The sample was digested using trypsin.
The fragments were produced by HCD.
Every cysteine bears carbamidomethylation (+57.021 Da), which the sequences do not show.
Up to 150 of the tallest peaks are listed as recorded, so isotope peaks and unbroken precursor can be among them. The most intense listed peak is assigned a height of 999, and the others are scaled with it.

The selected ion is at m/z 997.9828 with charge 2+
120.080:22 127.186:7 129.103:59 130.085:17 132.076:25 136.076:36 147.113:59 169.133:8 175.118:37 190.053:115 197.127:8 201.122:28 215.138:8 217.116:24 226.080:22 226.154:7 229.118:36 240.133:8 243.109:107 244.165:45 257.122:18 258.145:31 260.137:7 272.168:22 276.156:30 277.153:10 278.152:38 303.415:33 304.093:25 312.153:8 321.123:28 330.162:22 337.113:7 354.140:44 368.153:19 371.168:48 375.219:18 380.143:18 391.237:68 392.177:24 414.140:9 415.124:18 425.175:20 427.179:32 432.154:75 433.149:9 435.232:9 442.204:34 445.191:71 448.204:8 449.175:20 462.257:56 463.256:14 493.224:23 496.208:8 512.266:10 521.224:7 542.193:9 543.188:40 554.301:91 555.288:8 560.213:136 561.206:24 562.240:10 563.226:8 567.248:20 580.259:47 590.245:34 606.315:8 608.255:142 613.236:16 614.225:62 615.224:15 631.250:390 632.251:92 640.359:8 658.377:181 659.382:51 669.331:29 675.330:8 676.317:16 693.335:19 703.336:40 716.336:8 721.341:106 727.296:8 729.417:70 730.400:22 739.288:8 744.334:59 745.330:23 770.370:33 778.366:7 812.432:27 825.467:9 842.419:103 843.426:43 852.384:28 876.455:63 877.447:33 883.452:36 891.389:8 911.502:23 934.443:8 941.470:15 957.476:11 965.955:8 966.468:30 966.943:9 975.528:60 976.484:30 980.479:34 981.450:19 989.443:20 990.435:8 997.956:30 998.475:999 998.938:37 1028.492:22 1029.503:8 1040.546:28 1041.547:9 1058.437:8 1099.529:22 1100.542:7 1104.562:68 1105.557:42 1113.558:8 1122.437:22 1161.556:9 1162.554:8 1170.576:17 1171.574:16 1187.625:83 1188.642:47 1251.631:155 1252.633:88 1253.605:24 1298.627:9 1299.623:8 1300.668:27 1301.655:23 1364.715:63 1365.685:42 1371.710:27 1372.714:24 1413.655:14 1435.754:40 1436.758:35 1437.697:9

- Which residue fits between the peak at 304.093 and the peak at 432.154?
  The residue matching the gap of 128.061 is glutamine (Q), residue mass 128.059.

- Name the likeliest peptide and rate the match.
  (+42.01)-M(+15.99)NQQAIFEVM(+15.99)APVSVEK, 99%

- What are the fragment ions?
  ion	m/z
imm F	120.080
y1-H2O	129.103
y1-NH3	130.085
y1	147.113
internal-PV-CO	169.133
b1	190.053
internal-PV	197.127
internal-EV-CO	201.122
internal-EV	229.118
internal-NQ	243.109
y2-H2O	258.145
y2	276.156
b2	304.093
internal-NQQ	371.168
b3-H2O	414.140
b3	432.154
internal-NQQA	442.204
y4	462.257
y4 iso1	463.256
b4-NH3	543.188
b4	560.213
b5-H2O	613.236
b5-NH3	614.225
b5-NH3 iso1	615.224
b5	631.250
b5 iso1	632.251
y6	658.377
y6 iso1	659.382
a6	716.336
y7	729.417
b6	744.334
y8	876.455
y9	975.528
y10	1104.562
y10 iso1	1105.557
y11-CH4SO	1187.625
y11	1251.631
y11 iso1	1252.633
y12	1364.715
y13	1435.754
y13 iso1	1436.758

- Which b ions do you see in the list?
  b1, b2, b3, b4, b5 and b6.

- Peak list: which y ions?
  y1, y2, y4, y6, y7, y8, y9, y10, y11, y12 and y13.

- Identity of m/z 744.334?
  m/z 744.334 is b6: the first 6 residues (MNQQAI), charge 1+.